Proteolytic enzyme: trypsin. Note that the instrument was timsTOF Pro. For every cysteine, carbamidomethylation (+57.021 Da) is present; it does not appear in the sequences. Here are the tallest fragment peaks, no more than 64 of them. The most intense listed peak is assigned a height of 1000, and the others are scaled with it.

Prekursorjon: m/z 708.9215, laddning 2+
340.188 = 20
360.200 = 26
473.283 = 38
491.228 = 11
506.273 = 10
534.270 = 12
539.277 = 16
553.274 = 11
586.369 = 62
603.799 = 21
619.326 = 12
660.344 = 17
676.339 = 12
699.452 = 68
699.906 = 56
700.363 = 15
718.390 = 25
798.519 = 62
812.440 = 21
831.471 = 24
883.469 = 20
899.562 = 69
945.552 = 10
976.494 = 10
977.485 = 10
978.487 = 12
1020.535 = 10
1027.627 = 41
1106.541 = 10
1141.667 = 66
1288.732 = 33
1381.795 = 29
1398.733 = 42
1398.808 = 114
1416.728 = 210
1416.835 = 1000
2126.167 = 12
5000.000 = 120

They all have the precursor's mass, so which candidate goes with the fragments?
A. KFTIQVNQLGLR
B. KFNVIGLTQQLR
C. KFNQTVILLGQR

C, namely KFNQTVILLGQR. The matched b and y ions number 4 for A, 3 for B and 12 for C.

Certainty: 0.99
What each peak is:
360.200 → y3
473.283 → y4
586.369 → y5
699.452 → y6
798.519 → y7
899.562 → y8
1027.627 → y9
1141.667 → y10
1288.732 → y11
619.326 → b5
718.390 → b6
831.471 → b7
699.906 → precursor-H2O++
1416.835 → precursor
491.228 → internal-FNQT